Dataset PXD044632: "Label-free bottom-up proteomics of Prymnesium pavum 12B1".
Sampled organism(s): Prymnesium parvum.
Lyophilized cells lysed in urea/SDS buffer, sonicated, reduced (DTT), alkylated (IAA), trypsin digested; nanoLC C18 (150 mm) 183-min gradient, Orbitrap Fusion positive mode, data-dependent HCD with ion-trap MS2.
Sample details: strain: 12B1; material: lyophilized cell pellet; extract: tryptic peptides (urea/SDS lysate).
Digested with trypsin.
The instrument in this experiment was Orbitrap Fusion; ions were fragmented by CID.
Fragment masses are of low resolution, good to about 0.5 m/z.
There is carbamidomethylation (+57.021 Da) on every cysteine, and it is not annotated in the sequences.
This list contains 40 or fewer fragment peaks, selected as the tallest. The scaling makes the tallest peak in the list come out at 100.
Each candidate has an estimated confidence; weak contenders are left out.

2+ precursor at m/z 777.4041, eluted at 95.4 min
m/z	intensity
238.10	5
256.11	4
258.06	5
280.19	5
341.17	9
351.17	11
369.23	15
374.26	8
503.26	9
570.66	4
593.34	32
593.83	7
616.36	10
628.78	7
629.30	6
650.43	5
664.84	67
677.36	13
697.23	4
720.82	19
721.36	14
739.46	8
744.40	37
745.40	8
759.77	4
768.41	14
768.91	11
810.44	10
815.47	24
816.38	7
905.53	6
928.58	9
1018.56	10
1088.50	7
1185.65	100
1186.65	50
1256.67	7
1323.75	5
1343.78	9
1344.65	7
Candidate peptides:
1. LPSAPCLAGALEAAGR [confident]
Formula: C66H112N20O21S | Share of listed intensity explained: 74% | Backbone bonds with an ion: 11 of 15 | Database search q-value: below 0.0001 | Source protein: Glucosamine/galactosamine-6-phosphate isomerase domain-containing protein (AB1Y20_013779, A0AB34IE75) | Protein positions: 103-118 | Protein's organism: Prymnesium parvum | Neutral mass: 1552.794 Da
Peak labels:
238.10	5	?
256.11	4	?
258.06	5	?
280.19	5	b3-18
341.17	9	a4
351.17	11	b4-18
369.23	15	b4
374.26	8	y4
503.26	9	y5
570.66	4	?
593.34	32	y12^2+
593.83	7	?
616.36	10	y6
628.78	7	y13^2+
629.30	6	?
650.43	5	?
664.84	67	?
677.36	13	?
697.23	4	?
720.82	19	y15^2+
721.36	14	b7-18
739.46	8	b7
744.40	37	y8
745.40	8	y8 M+1
759.77	4	?
768.41	14	precursor-18^2+
768.91	11	?
810.44	10	b8
815.47	24	y9
816.38	7	y9 M+1
905.53	6	?
928.58	9	y10
1018.56	10	?
1088.50	7	y11
1185.65	100	y12
1186.65	50	y12 M+1
1256.67	7	y13
1323.75	5	?
1343.78	9	y14
1344.65	7	y14 M+1